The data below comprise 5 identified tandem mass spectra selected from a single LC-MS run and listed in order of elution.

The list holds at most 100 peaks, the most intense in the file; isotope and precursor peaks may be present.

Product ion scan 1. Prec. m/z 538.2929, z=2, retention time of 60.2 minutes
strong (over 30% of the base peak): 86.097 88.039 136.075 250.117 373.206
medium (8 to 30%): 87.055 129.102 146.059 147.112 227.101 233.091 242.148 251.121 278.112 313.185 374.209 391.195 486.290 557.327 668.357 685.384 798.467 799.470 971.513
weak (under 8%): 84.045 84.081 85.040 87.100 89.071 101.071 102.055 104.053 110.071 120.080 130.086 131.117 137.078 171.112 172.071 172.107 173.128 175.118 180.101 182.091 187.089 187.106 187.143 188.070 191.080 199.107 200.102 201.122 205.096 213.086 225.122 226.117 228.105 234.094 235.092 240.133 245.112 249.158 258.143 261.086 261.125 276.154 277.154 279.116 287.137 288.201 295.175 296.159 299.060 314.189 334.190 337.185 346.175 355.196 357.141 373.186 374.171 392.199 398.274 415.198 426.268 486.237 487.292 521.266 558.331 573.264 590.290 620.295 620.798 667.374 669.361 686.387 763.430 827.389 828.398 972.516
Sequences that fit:
1. NYLQALPEK - 0.99
Chemical formula: C49H78N12O15; Theoretical neutral mass: 1074.5710 Da; Mass error: +0.3 ppm; Bonds covered: 7 of 8; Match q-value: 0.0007
Peak assignments: 373.206 (y3+); 250.117 (a2+); 136.075 (immonium Y); 86.097 (immonium L/I); 278.112 (b2+); 798.467 (y7+); 313.185 (int(LQA)); 391.195 (b3+); 685.384 (y6+); 147.112 (y1+); 227.101 (int(PE)); 374.209 (y3+ iso1); 668.357 (y6-NH3+); 129.102 (y1-H2O+); 557.327 (y5+); 486.290 (y4+); 799.470 (y7+ iso1); 251.121 (a2+ iso1); 87.055 (a1+); 242.148 (int(LQ)); 84.081 (immonium K-NH3); 101.071 (immonium Q); 249.158 (int(YL-CO)); 130.086 (y1-NH3+); 355.196 (y3-H2O+); 276.154 (y2+); 199.107 (int(PE-CO)); 686.387 (y6+ iso1); 667.374 (y6-H2O+); 258.143 (y2-H2O+); 373.186 (b3-H2O+); 261.086 (b2-NH3+); 558.331 (y5+ iso1); 84.045 (immonium E-H2O); 669.361 (y6-NH3+ iso1); 200.102 (int(QA)); 374.171 (b3-NH3+); 137.078 (immonium Y iso1); 279.116 (b2+ iso1); 314.189 (int(LQA) iso1); 426.268 (int(LQAL)); 102.055 (immonium E); 392.199 (b3+ iso1); 487.292 (y4+ iso1); 277.154 (int(YL)); 590.290 (b5+); 334.190 (y6-H2O++); 87.100 (immonium L/I iso1); 573.264 (b5-NH3+); 172.107 (int(QA-CO)); 228.105 (int(PE) iso1)

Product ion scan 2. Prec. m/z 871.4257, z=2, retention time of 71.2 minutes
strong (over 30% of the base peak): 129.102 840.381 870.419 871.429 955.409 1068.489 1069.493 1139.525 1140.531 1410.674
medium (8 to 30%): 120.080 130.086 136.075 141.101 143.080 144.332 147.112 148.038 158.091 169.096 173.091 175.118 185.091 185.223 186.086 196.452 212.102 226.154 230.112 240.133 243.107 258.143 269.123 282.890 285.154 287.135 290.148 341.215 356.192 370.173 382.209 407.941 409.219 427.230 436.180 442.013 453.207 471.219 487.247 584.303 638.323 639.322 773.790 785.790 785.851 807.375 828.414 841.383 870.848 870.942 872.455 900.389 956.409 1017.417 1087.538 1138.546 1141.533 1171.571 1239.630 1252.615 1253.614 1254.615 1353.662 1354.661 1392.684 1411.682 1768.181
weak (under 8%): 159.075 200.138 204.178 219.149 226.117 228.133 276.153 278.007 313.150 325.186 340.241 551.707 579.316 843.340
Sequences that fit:
1. TTQGTIALDSDTQSFR selected as M+1 - 0.99
Chemical formula: C72H117N21O29; Theoretical neutral mass: 1739.8326 Da; Bonds covered: 10 of 15; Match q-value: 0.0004
Peak assignments: 1139.525 (y10+); 955.409 (y8+); 1140.531 (y10+ iso1); 1068.489 (y9+); 840.381 (y7+); 1069.493 (y9+ iso1); 1410.674 (y13+); 638.323 (y5+); 175.118 (y1+); 956.409 (y8+ iso1); 120.080 (immonium F); 269.123 (int(TQG-H2O)); 1252.615 (y11+); 1253.614 (y11+ iso1); 1353.662 (y12+); 1411.682 (y13+ iso1); 471.219 (b5-H2O+); 186.086 (int(QG)); 185.091 (b2-H2O+); 409.219 (y3+); 841.383 (y7+ iso1); 584.303 (b6-H2O+); 230.112 (int(TQ)); 1141.533 (y10+ iso2); 639.322 (y5+ iso1); 212.102 (int(TQ-H2O)); 1392.684 (y13-H2O+); 370.173 (b4-H2O+); 287.135 (int(TQG)); 1354.661 (y12+ iso1); 158.091 (y1-NH3+); 1254.615 (y11+ iso2); 313.150 (b3-H2O+); 159.075 (int(GT))

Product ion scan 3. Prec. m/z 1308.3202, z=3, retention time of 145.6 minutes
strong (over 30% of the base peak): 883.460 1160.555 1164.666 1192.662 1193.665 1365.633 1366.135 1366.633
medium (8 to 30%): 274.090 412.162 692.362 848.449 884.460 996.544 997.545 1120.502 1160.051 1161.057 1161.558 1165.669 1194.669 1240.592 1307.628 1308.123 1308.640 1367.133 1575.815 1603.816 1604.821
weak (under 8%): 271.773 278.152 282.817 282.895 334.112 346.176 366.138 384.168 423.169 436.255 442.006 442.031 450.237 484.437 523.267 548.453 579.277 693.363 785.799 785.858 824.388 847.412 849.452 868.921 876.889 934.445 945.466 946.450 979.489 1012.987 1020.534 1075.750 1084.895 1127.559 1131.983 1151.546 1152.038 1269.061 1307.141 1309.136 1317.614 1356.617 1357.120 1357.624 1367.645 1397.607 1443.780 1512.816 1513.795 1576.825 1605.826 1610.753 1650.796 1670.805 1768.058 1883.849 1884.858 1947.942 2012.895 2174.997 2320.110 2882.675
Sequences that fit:
1. AGRPVSLSDLPVPPGC(cam)PPLQGSEGGQQNFMGVLETAMK selected as M+1 - 0.90
Chemical formula: C169H273N47O54S3; Theoretical neutral mass: 3920.9223 Da; Bonds covered: 14 of 37; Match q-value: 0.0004
Peak assignments: 1192.662 (b12+); 1366.135 (y26++ iso1); 1366.633 (y26++ iso2); 1365.633 (y26++); 1193.665 (b12+ iso1); 1160.555 (y22++ iso1); 1164.666 (a12+); 883.460 (b9+); 1160.051 (y22++); 1165.669 (a12+ iso1); 1603.816 (b16+); 1367.133 (y26++ iso3); 996.544 (b10+); 1161.057 (y22++ iso2); 1194.669 (b12+ iso2); 412.162 (int(PPGC(cam))); 692.362 (y6+); 884.460 (b9+ iso1); 997.545 (b10+ iso1); 1161.558 (y22++ iso3); 1240.592 (y11+); 1575.815 (a16+); 1604.821 (b16+ iso1); 848.449 (y8+); 450.237 (y4+); 1357.120 (y26-H2O++ iso1); 1610.753 (y15+); 1883.849 (y18+); 579.277 (y5+); 1605.826 (b16+ iso2); 1357.624 (y26-H2O++ iso2); 1884.858 (y18+ iso1); 849.452 (y8+ iso1); 1152.038 (y22-NH3++ iso1); 1356.617 (y26-H2O++); 1576.825 (a16+ iso1); 1443.780 (b15+); 1151.546 (y22-NH3++); 436.255 (int(PPLQ)); 693.363 (y6+ iso1); 278.152 (y2+); 979.489 (y9+)

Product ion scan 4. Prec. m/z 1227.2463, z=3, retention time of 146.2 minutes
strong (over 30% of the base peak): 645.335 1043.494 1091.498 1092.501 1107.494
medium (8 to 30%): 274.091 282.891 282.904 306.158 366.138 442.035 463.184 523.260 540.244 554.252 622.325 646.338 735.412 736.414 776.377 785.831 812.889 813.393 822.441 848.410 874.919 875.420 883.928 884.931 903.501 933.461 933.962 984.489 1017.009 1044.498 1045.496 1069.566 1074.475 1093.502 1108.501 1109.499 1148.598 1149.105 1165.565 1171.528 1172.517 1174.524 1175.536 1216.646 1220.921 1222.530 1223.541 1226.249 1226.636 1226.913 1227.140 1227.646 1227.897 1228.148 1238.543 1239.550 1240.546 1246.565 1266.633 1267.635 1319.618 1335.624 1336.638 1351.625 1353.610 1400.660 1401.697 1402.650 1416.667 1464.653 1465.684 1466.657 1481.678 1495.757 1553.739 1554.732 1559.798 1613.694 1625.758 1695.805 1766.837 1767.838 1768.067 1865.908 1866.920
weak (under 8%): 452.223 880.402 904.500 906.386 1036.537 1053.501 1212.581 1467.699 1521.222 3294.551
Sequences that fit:
1. VSHQAVLSVDETGTEAAAVTTM(ox)EIMPMSMPEIMR selected as M+1 - 0.98
Chemical formula: C153H256N40O54S5; Theoretical neutral mass: 3677.7119 Da; Bonds covered: 19 of 33
Peak assignments: 1091.498 (y9+); 1092.501 (y9+ iso1); 645.335 (y5+); 1223.541 (y10+ iso1); 622.325 (b6+); 1222.530 (y10+); 1093.502 (y9+ iso2); 1766.837 (b18+); 1865.908 (b19+); 1226.913 (p+++); 1335.624 (y11+); 523.260 (b5+); 735.412 (b7+); 1866.920 (b19+ iso1); 1336.638 (y11+ iso1); 874.919 (b18-H2O++); 812.889 (b16++); 1553.739 (b15+); 1464.653 (y12+); 1074.475 (y9-NH3+); 883.928 (b18++); 646.338 (y5+ iso1); 933.962 (b19++ iso1); 1266.633 (b12+); 1267.635 (b12+ iso1); 1695.805 (b17+); 875.420 (b18-H2O++ iso1); 1767.838 (b18+ iso1); 933.461 (b19++); 822.441 (b8+); 848.410 (b17++); 903.501 (b9-H2O+); 1554.732 (b15+ iso1); 736.414 (b7+ iso1); 776.377 (y6+); 813.393 (b16++ iso1); 306.158 (y2+); 904.500 (b9-H2O+ iso1); 1036.537 (b10+); 452.223 (b4+)

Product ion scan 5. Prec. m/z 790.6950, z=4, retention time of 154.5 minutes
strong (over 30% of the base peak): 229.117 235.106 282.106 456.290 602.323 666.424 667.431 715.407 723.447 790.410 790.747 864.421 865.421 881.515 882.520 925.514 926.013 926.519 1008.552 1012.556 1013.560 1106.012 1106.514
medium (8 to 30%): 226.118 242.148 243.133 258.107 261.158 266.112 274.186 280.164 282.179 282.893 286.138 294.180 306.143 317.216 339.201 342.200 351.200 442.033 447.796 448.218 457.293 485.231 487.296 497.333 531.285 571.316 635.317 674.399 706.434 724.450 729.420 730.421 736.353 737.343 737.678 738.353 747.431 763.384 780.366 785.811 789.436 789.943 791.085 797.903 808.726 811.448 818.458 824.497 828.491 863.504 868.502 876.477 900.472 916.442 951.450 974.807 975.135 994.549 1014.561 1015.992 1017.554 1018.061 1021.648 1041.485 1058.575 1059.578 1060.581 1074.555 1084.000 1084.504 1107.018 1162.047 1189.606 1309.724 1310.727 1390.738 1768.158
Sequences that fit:
1. RGVKPLASIVSWAQAGLDPSIMGTGPIPAIR selected as M+1 - 0.90
Chemical formula: C142H236N40O39S; Theoretical neutral mass: 3157.7434 Da; Bonds covered: 10 of 30; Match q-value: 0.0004
Peak assignments: 881.515 (y9+); 456.290 (y4+); 926.013 (b18++ iso1); 666.424 (y6+); 723.447 (y7+); 1012.556 (y10+); 925.514 (b18++); 1013.560 (y10+ iso1); 882.520 (y9+ iso1); 926.519 (b18++ iso2); 667.431 (y6+ iso1); 1008.552 (b20-H2O++); 747.431 (b14++); 242.148 (int(AGL)); 1309.724 (y13+); 724.450 (y7+ iso1); 282.179 (int(PLA)); 1021.648 (b10+); 824.497 (y8+); 1310.727 (y13+ iso1); 994.549 (y10-H2O+); 1014.561 (y10+ iso2); 674.399 (b13-H2O++); 457.293 (y4+ iso1); 1018.061 (b20++ iso1); 286.138 (int(GLD)); 863.504 (y9-H2O+); 1017.554 (b20++)

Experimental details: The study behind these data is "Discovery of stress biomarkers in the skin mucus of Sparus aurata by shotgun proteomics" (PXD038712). Derived from Sparus aurata. Sample conditions: material: skin mucus; treatment: hypoxia. Protein cleavage by trypsin. Spectra from Q Exactive.